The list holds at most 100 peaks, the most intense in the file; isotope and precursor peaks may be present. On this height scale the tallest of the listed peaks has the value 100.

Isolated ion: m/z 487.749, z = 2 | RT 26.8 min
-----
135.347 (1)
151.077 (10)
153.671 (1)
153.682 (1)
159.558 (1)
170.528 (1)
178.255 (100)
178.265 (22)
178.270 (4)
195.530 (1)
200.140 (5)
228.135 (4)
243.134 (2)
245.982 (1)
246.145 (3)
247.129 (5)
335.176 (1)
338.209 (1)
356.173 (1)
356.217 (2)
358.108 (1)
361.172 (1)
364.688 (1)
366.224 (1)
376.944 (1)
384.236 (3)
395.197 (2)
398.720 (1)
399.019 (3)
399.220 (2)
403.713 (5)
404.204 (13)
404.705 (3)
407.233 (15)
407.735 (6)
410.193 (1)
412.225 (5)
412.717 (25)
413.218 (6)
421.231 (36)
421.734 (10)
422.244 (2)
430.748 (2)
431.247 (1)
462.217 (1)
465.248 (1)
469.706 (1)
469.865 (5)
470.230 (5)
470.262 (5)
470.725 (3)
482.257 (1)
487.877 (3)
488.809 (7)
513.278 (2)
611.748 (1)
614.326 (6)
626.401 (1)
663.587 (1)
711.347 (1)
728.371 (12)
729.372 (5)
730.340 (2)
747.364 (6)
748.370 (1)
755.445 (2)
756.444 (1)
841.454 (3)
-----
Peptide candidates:
1. NLRETNLD	high
Mods: none
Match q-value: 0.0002
From protein: Vimentin (VIM, P08670)
Location: 422-429
Order taken from the database: N1-L2
What each peak is:
- a2, 200.14
- b2, 228.14
- y2, 247.13
- b6-NH3++, 356.17
- y3, 361.17
- b6++, 364.69
- b3-H2O, 366.22
- b3, 384.24
- b7-H2O++, 412.23
- b7-NH3++, 412.72
- b7-NH3++ iso1, 413.22
- b7++, 421.23
- b7++ iso1, 421.73
- y4, 462.22
- b4, 513.28
- b5, 614.33
- b6-NH3, 711.35
- b6, 728.37
- b6 iso1, 729.37
- y6-NH3, 730.34
- y6, 747.36
- y6 iso1, 748.37
- b7, 841.45

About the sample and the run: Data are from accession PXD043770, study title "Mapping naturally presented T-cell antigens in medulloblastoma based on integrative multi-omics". This one is from Homo sapiens. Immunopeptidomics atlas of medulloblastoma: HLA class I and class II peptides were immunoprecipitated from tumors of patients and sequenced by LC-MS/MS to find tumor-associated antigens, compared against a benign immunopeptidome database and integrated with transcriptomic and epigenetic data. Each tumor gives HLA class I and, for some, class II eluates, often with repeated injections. Recorded for this sample: material: brain tumor tissue; clinical group: medulloblastoma; extract: HLA class I immunoprecipitation (W6/32). These are peptides measured without any protease digest. Fragmentation by CID; spectra measured on Orbitrap Fusion Lumos.